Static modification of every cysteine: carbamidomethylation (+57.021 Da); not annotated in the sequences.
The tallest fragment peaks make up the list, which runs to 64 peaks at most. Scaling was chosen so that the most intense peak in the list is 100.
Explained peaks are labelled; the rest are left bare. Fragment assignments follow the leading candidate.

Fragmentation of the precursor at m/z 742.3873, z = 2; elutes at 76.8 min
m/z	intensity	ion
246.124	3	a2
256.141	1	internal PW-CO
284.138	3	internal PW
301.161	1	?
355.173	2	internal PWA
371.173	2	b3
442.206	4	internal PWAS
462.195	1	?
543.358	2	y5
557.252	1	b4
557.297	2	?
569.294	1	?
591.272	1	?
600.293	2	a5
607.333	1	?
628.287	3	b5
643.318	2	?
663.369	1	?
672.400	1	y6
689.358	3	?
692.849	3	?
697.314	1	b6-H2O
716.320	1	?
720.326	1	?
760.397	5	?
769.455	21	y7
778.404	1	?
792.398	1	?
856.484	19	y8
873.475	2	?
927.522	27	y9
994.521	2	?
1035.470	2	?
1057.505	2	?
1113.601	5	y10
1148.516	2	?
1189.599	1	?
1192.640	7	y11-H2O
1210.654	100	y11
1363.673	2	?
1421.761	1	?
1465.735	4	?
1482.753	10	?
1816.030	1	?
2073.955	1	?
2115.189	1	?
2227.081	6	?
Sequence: CLPWASPEALALR
Conf.: 99%
Molecular formula: C67H106N18O18S
Monoisotopic mass: 1482.7653 Da
Mass error: -3.6 ppm
Intensity explained: 76%
Source protein: Prothrombin (f2, A0A8K9UFT4)
Residues: 239-251
Neutral mass: 1482.760 Da
Residues the ladder does not order: C1-L2, A9-R13

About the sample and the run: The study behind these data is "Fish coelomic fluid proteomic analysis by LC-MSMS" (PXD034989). Enzymatic digestion was performed using trypsin. Note that the instrument was timsTOF Pro.